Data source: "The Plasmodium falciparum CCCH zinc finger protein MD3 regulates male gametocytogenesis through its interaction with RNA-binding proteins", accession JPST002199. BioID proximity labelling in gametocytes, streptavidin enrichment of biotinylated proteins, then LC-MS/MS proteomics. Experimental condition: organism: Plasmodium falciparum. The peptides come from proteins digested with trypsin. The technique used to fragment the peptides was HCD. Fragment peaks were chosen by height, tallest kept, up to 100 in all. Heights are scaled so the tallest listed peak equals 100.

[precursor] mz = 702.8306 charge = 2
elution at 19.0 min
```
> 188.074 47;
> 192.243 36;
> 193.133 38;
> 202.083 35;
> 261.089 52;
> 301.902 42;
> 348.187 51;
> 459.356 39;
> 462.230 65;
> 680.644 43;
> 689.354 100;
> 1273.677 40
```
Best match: MENNNINLNSNK, probability 0.90
Modifications: none
Calculated monoisotopic mass: 1403.6463 Da
Share of listed intensity explained: 52%
Backbone bonds with an ion: 4 of 11
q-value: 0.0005
Annotated peaks: {"y6": 689.354, "y4": 462.230, "b2": 261.089, "y3": 348.187, "int NS": 202.083}